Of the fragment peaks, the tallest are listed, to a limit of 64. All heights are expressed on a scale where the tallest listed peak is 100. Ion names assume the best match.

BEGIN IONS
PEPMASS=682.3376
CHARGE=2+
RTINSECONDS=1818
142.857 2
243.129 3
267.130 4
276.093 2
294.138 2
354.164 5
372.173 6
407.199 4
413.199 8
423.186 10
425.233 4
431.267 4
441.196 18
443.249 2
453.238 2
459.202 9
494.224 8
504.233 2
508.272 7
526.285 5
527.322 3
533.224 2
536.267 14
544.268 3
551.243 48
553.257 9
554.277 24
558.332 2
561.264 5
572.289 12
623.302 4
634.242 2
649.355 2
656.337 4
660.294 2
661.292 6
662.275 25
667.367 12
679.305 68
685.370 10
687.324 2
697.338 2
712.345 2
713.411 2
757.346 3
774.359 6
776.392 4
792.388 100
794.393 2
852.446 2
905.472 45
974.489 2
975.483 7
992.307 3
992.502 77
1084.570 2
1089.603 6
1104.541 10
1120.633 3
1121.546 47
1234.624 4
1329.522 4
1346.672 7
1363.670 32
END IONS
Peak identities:
407.20: y3
494.22: y4
551.24: y5
679.31: y6
792.39: y7
905.47: y8
453.24: y8^2
992.50: y9
1121.55: y10
1234.62: y11
243.13: b2
372.17: b3
459.20: b4
572.29: b5
685.37: b6
661.29: y6-H2O
662.28: y6-NH3
974.49: y9-H2O
975.48: y9-NH3
354.16: b3-H2O
441.20: b4-H2O
554.28: b5-H2O
667.37: b6-H2O
852.45: b8-H2O
1363.67: precursor
443.25: int LESL
Call: ELESLLQGSMEK (99%)
PTMs: none
Molecular formula: C57H98N14O22S
Theoretical neutral mass: 1362.6701 Da
Precursor mass error: -6.9 ppm
Share of listed intensity explained: 79%
Bond coverage: 9 of 11
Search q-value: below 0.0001
From protein: PX domain-containing protein (PDIGIT_LOCUS7442, A0A9W4XMY0)
Protein's organism: Periconia digitata
Order not fixed by the main ion series: M10-K12

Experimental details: The sample was taken from Periconia digitata. Sample conditions: strain: Y3 (CNCM I-4278); material: mycelium. Proteins were digested with trypsin. The instrument in this experiment was timsTOF Pro.